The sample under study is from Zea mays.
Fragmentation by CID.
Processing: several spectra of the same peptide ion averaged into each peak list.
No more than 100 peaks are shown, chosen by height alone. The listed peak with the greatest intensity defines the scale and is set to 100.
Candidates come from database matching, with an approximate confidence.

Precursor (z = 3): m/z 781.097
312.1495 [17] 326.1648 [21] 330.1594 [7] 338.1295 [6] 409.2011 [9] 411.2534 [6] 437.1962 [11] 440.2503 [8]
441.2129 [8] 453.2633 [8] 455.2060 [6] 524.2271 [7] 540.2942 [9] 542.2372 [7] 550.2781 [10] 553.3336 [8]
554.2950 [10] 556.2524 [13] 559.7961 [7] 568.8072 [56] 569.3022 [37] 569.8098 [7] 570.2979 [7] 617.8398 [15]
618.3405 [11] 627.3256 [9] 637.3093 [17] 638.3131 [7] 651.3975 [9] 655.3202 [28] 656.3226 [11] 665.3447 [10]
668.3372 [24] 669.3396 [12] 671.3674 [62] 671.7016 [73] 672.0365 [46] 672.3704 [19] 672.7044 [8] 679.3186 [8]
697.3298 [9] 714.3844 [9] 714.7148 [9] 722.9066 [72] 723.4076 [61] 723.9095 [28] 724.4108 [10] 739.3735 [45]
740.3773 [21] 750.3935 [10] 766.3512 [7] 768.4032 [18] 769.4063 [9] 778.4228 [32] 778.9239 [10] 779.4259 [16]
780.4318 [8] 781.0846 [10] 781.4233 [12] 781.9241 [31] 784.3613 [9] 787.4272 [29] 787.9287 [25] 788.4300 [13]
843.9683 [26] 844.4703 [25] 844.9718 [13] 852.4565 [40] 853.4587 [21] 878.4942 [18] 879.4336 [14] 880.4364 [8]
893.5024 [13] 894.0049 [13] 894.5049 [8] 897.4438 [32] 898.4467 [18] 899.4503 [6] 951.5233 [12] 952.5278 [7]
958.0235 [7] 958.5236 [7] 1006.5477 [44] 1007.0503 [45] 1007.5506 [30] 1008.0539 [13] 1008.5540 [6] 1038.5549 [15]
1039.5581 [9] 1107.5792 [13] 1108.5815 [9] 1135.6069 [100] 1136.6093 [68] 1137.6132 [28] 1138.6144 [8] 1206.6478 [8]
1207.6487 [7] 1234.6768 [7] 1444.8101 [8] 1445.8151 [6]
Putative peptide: LSEPEVLEPLVPSVLANLEHR [very strong, 99%]
Mods: none | Elemental formula: C105H173N27O33 | Calculated monoisotopic mass: 2340.2689 Da | Bonds covered: 16 of 20 | Stretches of unproven order: L1-S2, P9-L10, E19-R21
Fragment matches: 441.2129: y3 | 554.2950: y4 | 668.3372: y5 | 739.3735: y6 | 852.4565: y7 | 951.5233: y8 | 1038.5549: y9 | 1135.6069: y10 | 1234.6768: y11 | 617.8398: y11^2+ | 1444.8101: y13 | 722.9066: y13^2+ | 787.4272: y14^2+ | 843.9683: y15^2+ | 893.5024: y16^2+ | 958.0235: y17^2+ | 1006.5477: y18^2+ | 671.3674: y18^3+ | 714.3844: y19^3+ | 330.1594: b3 | 556.2524: b5 | 655.3202: b6 | 768.4032: b7 | 897.4438: b8 | 1107.5792: b10 | 1206.6478: b11 | 559.7961: y10-NH3^2+ | 778.4228: y14-H2O^2+ | 312.1495: b3-H2O | 409.2011: b4-H2O | 637.3093: b6-H2O | 750.3935: b7-H2O | 879.4336: b8-H2O | 627.3256: a6 | 781.0846: prec^3+ | 326.1648: internal PEV | 453.2633: internal LEPL | 455.2060: internal EPEV | 665.3447: internal PEVLEP | 618.3405: y11^2+ isotope | 638.3131: b6-H2O isotope | 656.3226: b6 isotope | 669.3396: y5 isotope | 671.7016: y18^3+ isotope | 672.0365: y18^3+ 2nd isotope | 672.3704: y18^3+ 3rd isotope | 714.7148: y19^3+ isotope | 723.4076: y13^2+ isotope | 723.9095: y13^2+ 2nd isotope | 724.4108: y13^2+ 3rd isotope | 740.3773: y6 isotope | 769.4063: b7 isotope | 778.9239: y14-H2O^2+ isotope | 779.4259: y14-H2O^2+ 2nd isotope | 781.4233: prec^3+ isotope | 787.9287: y14^2+ isotope | 788.4300: y14^2+ 2nd isotope | 844.4703: y15^2+ isotope | 844.9718: y15^2+ 2nd isotope | 853.4587: y7 isotope | 880.4364: b8-H2O isotope | 894.0049: y16^2+ isotope | 894.5049: y16^2+ 2nd isotope | 898.4467: b8 isotope | 899.4503: b8 2nd isotope | 952.5278: y8 isotope | 958.5236: y17^2+ isotope | 1007.0503: y18^2+ isotope | 1007.5506: y18^2+ 2nd isotope | 1008.0539: y18^2+ 3rd isotope | 1039.5581: y9 isotope | 1108.5815: b10 isotope | 1136.6093: y10 isotope | 1137.6132: y10 2nd isotope | 1138.6144: y10 3rd isotope | 1207.6487: b11 isotope | 1445.8151: y13 isotope